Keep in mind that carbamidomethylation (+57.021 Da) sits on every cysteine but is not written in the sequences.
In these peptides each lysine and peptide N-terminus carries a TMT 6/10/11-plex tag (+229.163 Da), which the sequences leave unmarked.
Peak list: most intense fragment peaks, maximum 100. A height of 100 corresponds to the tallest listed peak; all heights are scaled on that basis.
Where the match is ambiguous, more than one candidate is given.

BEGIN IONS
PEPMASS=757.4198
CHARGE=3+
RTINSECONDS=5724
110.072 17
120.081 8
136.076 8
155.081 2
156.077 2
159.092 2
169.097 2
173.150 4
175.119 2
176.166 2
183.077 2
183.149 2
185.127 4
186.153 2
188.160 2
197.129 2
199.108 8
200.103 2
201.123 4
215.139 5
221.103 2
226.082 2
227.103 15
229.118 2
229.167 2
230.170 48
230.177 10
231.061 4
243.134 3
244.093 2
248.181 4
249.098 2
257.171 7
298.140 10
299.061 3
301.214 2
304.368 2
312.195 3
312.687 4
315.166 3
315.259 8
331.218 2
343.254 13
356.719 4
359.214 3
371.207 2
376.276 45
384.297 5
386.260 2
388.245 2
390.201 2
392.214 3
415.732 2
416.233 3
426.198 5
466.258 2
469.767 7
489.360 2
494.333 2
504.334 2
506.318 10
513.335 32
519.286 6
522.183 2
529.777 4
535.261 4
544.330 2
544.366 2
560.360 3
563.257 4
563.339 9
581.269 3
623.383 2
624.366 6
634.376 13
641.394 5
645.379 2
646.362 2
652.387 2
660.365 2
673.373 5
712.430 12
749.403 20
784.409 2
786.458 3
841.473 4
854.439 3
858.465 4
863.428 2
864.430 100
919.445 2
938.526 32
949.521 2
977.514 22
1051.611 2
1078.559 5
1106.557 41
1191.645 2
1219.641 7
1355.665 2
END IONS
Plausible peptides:
1. IYGADDIELLPEAQHK - firm
Molecular formula: C97[13C]8H166N22[15N]2O31 | Monoisotopic mass: 2269.2360 Da | Error: +0.7 ppm | Intensity explained: 77% | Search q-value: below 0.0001 | Protein match: C-1-tetrahydrofolate synthase, cytoplasmic (MTHFD1, P11586) | Residues: 833-848 | Residues the ladder does not order: none
Fragment assignments: 110.072 (imm. H), 136.076 (imm. Y), 199.108 (internal-PE-CO), 200.103 (internal-AQ), 201.123 (internal-DI-CO), 215.139 (internal-IE-CO), 227.103 (internal-PE), 229.118 (internal-DI), 230.170 (cleaved tag), 231.061 (internal-DD), 243.134 (internal-IE), 244.093 (internal-GAD), 257.171 (y(2)^2), 298.140 (internal-PEA), 312.687 (y(3)-NH3^2), 315.259 (a(1)), 343.254 (b(1)), 356.719 (y(4)^2), 376.276 (y(1)), 426.198 (internal-PEAQ), 469.767 (y(6)^2), 506.318 (b(2)), 513.335 (y(2)), 563.257 (internal-PEAQH), 563.339 (b(3)), 623.383 (y(3)-H2O), 624.366 (y(3)-NH3), 634.376 (b(4)), 641.394 (y(3)), 712.430 (y(4)), 749.403 (b(5)), 841.473 (y(5)), 864.430 (b(6)), 938.526 (y(6)), 949.521 (a(7)), 977.514 (b(7)), 1051.611 (y(7)), 1078.559 (a(8)), 1106.557 (b(8)), 1191.645 (a(9)), 1219.641 (b(9))

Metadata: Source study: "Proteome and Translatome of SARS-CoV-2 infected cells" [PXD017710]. The origin of the sample is Homo sapiens. Experimental condition: run type: fraction series; material: cells; fraction: 4. Digestion: trypsin. For these measurements the instrument was Q Exactive HF and fragmentation was done by HCD.